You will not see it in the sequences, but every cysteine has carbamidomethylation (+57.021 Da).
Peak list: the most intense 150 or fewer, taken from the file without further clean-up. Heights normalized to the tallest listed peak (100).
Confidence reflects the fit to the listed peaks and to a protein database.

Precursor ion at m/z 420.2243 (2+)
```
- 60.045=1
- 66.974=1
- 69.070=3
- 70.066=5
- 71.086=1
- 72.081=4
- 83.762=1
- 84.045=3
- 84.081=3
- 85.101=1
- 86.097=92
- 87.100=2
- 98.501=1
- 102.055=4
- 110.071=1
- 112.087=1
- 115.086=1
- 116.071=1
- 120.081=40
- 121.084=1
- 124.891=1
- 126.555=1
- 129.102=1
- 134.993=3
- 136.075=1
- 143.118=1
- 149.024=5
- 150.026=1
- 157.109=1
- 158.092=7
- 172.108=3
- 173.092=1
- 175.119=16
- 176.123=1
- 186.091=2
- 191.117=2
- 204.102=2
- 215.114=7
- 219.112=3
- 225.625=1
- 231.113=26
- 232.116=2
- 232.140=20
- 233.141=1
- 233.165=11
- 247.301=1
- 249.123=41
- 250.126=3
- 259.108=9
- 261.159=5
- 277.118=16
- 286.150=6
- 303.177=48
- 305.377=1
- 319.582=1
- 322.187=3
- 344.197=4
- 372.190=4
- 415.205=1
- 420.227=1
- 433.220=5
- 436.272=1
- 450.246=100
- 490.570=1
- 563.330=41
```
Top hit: EFIFAGR
Confidence in the match: almost certain
Chemical formula: C40H58N10O10
Monoisotopic mass: 838.4337 Da
Error: +0.4 ppm
Cleavages seen: 5 of 6
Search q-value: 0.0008
Peak labels:
- Imm-E-H2O, 84.045
- Imm-L/I, 86.097
- Imm-L/I 13C, 87.100
- a1, 102.055
- Imm-R-NH3, 112.087
- Imm-F, 120.081
- Imm-F 13C, 121.084
- y1-H2O, 157.109
- y1-NH3, 158.092
- y1, 175.119
- y1 13C, 176.123
- int. FA-CO, 191.117
- y2-NH3, 215.114
- int. FA, 219.112
- y4++, 225.625
- y2, 232.140
- y2 13C, 233.141
- int. FI-CO, 233.165
- a2, 249.123
- a2 13C, 250.126
- b2-H2O, 259.108
- int. FI, 261.159
- b2, 277.118
- y3-NH3, 286.150
- y3, 303.177
- b3-H2O, 372.190
- p++, 420.227
- y4-NH3, 433.220
- y4, 450.246
- y5, 563.330

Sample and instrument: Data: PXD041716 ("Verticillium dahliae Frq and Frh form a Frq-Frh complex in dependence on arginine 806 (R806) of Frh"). In terms of species, the sample is from Verticillium dahliae JR2. Conditions of this sample: strain: JR2; material: mycelium; medium: simulated xylem medium; time: 2 days; extract: GFP pull-down eluate. Protein cleavage by trypsin. Source instrument: Q Exactive HF. Fragment peaks have been charge-reduced to 1+ wherever their charge could be determined.